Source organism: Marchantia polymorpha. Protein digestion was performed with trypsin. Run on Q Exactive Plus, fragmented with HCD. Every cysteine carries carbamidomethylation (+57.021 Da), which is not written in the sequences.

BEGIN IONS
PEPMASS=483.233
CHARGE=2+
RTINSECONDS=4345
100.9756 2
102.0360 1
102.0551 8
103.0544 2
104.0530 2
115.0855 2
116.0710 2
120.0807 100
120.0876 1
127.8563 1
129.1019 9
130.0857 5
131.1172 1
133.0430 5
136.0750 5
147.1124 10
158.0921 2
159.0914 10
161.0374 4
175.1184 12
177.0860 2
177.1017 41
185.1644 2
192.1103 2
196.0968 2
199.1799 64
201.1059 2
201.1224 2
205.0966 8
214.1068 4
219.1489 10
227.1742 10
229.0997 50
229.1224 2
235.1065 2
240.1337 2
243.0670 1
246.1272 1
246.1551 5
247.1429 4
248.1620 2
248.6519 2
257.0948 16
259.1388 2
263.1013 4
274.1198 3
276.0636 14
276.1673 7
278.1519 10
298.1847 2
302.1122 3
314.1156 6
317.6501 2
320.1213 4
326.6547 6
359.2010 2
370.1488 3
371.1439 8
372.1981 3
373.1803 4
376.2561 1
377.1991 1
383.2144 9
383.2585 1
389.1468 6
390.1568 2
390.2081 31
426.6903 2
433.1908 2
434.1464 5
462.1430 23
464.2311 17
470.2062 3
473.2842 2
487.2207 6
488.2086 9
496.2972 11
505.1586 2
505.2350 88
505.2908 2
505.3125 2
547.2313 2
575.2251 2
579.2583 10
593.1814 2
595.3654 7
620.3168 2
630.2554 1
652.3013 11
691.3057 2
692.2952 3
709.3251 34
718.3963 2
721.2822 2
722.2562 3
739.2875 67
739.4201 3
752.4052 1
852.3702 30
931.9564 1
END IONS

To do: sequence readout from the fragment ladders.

For the precursor at m/z 483.233 in charge state 2+, the neutral mass is 964.451 Da.

y series, C-terminal end first, starting from the mass of water plus a proton (19.018):
y1 147.1124: +128.0946 = K
y2 278.1519: +131.0395 = M
y3 464.2311: +186.0792 = W
y4 579.2583: +115.0272 = D
y5 739.2875: +160.0292 = C(+57.02)
y6 852.3702: +113.0827 = L/I
Last y ion to whole peptide (MH+): 113.09 = L/I

Matched peptide: LLCDWMK. Calculated mass: 964.451 Da. Note that the steps do not separate L from I.

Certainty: high
Ions assigned:
m/z 104.0530: immonium M
m/z 129.1019: y1-H2O+
m/z 130.0857: y1-NH3+
m/z 133.0430: immonium C(cam)
m/z 147.1124: y1+
m/z 159.0914: immonium W
m/z 199.1799: a2+
m/z 227.1742: b2+
m/z 278.1519: y2+
m/z 370.1488: y5++
m/z 389.1468: internal-LCD
m/z 426.6903: y6++
m/z 462.1430: internal-CDW
m/z 464.2311: y3+
m/z 575.2251: internal-LCDW
m/z 579.2583: y4+
m/z 593.1814: internal-CDWM
m/z 721.2822: y5-H2O+
m/z 722.2562: y5-NH3+
m/z 739.2875: y5+
m/z 852.3702: y6+